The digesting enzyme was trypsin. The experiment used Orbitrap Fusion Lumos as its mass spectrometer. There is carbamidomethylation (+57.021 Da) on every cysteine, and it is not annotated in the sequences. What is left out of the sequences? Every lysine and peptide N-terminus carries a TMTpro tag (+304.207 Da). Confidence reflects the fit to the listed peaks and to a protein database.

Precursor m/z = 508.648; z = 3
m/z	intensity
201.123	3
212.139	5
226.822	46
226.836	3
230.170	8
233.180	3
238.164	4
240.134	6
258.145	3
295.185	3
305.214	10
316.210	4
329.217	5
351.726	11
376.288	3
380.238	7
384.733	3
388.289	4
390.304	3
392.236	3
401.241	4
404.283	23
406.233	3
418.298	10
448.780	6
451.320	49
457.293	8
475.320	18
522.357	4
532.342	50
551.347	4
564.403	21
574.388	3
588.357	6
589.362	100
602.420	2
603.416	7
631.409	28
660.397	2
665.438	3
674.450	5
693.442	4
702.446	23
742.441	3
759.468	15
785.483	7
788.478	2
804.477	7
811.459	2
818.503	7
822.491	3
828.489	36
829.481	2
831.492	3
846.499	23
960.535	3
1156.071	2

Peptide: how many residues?
It has 8 residues.

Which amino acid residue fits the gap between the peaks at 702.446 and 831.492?
Subtraction gives 129.046, which matches the residue mass of threonine (T) with formylation (129.043).

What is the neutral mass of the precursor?
It is 1522.922 Da, since (m/z − 1.00728) × 3 gives that value.

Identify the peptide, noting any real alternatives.
- INVAT(fo)ELK: 90%

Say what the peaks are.
b2 532.34
y1 451.32
b3 631.41
b4 702.45
y2 564.40
b1 418.30
intact tag 305.21
a3 603.42
y4-H2O 804.48
a4 674.45
y3 693.44
a1 390.30
b5 831.49
y4 822.49
b6 960.54

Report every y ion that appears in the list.
y1, y2, y3 and y4.